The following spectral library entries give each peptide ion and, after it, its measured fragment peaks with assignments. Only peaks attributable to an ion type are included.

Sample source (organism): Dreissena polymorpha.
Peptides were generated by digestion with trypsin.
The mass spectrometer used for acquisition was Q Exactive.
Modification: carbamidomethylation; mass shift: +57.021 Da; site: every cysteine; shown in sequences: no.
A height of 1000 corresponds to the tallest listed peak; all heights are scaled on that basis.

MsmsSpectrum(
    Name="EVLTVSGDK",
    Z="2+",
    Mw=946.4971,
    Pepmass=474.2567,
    peaks=[(72.081,99,"immonium V"),(74.060,59,"immonium T"),(84.045,134,"immonium E-H2O"),(84.081,278,"immonium K-NH3"),(86.097,1000,"immonium L/I"),(88.039,30,"immonium D"),(102.055,72,"a1"),(129.102,349,"y1-H2O"),(130.086,58,"y1-NH3"),(147.112,112,"y1"),(201.123,192,"a2"),(319.161,72,"y3"),(406.191,76,"y4"),(505.262,65,"y5"),(606.307,51,"y6"),(719.382,50,"y7")]
)
How sure: 98%

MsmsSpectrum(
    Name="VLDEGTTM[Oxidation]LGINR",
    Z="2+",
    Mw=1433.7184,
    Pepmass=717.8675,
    peaks=[(175.119,282,"y1"),(185.165,1000,"a2"),(201.123,98,"int LD-CO"),(213.160,400,"b2"),(217.082,121,"int DE-CO"),(229.116,173,"int LD"),(245.077,177,"int DE"),(272.136,48,"y2-NH3"),(289.161,190,"y2"),(302.098,48,"int DEG"),(328.188,260,"b3"),(358.161,33,"int LDE"),(402.242,40,"y3"),(459.267,410,"y4"),(572.350,274,"y5"),(655.391,52,"y6-CH4SO"),(820.433,274,"y7"),(857.485,170,"y8-CH4SO"),(914.508,476,"y9-CH4SO"),(978.502,385,"y9"),(1043.550,203,"y10-CH4SO"),(1107.542,159,"y10"),(1158.575,668,"y11-CH4SO"),(1204.557,87,"y11-H2O"),(1205.544,50,"y11-NH3"),(1222.574,445,"y11")]
)
How sure: 99%

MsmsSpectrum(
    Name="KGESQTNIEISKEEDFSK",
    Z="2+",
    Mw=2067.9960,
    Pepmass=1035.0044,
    peaks=[(147.113,85,"y1"),(216.133,106,"y2-H2O"),(234.145,469,"y2"),(315.167,170,"b3"),(381.215,722,"y3"),(496.239,480,"y4"),(513.233,111,"b5-NH3"),(530.255,106,"b5"),(625.280,393,"y5"),(631.305,130,"b6"),(728.325,118,"b7-NH3"),(736.314,299,"y6-H2O"),(745.348,141,"b7"),(754.325,291,"y6"),(830.439,88,"a8"),(844.904,96,"b15++"),(845.411,110,"b15++ isotope"),(858.433,520,"b8"),(882.408,95,"y7"),(918.429,102,"b16++"),(951.440,121,"y8-H2O"),(962.449,310,"y17-NH3++"),(969.452,792,"y8"),(970.965,368,"y17++"),(987.476,539,"b9"),(1026.001,493,"p-H2O++"),(1026.501,1000,"p-NH3++"),(1082.545,535,"y9"),(1100.562,719,"b10"),(1187.577,141,"b11"),(1193.575,130,"y10-H2O"),(1211.579,879,"y10"),(1438.701,368,"y12"),(1539.748,382,"y13"),(1573.773,98,"b14"),(1688.802,296,"b15"),(1754.850,135,"y15")]
)
How sure: 99%

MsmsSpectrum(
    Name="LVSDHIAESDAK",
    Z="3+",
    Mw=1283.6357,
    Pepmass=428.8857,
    peaks=[(102.055,109,"immonium E"),(110.072,336,"immonium H"),(129.102,1000,"y1-H2O"),(130.086,297,"y1-NH3"),(147.112,436,"y1"),(185.165,494,"a2"),(200.139,133,"y2-H2O"),(213.160,44,"b2"),(218.150,467,"y2"),(322.114,204,"int SDH-H2O"),(340.125,413,"int SDH"),(420.211,110,"y4"),(435.718,106,"y8++"),(439.193,91,"int VSDH"),(453.206,90,"int SDHI"),(549.253,38,"y5"),(620.289,290,"y6"),(733.369,166,"y7")]
)
How sure: 99%

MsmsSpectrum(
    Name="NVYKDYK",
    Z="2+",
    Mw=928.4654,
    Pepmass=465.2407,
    peaks=[(72.081,379,"immonium V"),(84.081,484,"immonium K-NH3"),(87.056,101,"a1"),(88.040,268,"immonium D"),(101.108,29,"immonium K"),(129.103,972,"y1-H2O"),(130.087,170,"y1-NH3"),(136.076,237,"immonium Y"),(147.113,388,"y1"),(186.124,1000,"a2"),(214.119,211,"b2"),(216.135,73,"int KD-CO"),(244.130,30,"int KD"),(292.168,185,"y2-H2O"),(310.176,648,"y2"),(377.183,29,"b3"),(407.192,208,"y3-H2O"),(425.205,180,"y3"),(506.263,34,"int VYKD"),(553.298,88,"y4"),(570.253,42,"int YKDY"),(620.306,95,"b5"),(716.362,399,"y5")]
)
How sure: 99%

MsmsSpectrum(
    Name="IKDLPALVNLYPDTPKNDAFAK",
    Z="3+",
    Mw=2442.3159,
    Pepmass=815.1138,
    peaks=[(169.097,189,"int PA"),(185.092,40,"int PD-CO"),(185.128,65,"int AL"),(200.139,73,"y2-H2O"),(201.124,126,"y2-NH3"),(213.088,36,"int PD"),(214.119,71,"int VN"),(218.150,126,"y2"),(226.155,83,"int PK"),(228.134,82,"int NL"),(229.118,36,"int DL"),(242.185,151,"b2"),(244.129,75,"int KD"),(282.181,291,"int LPA"),(327.203,93,"int LVN"),(339.203,70,"b3-H2O"),(357.214,353,"b3"),(381.250,115,"int PALV"),(397.210,89,"y7++"),(436.254,107,"y4"),(442.301,69,"a4"),(470.297,106,"b4"),(495.292,126,"int PALVN"),(593.306,71,"y11-H2O++"),(602.299,119,"y11++"),(608.376,160,"int PALVNL"),(638.390,35,"b6"),(665.327,91,"y6"),(673.330,94,"int PKNDAF"),(751.470,69,"b7"),(850.549,60,"b8"),(890.475,297,"y8"),(964.592,153,"b9"),(987.521,118,"y18++"),(991.517,201,"y9"),(1077.658,88,"b10"),(1106.545,81,"y10"),(1185.597,93,"y11-H2O"),(1186.582,93,"y11-NH3"),(1203.600,1000,"y11"),(1366.659,240,"y12"),(1593.796,164,"y14")]
)
How sure: 99%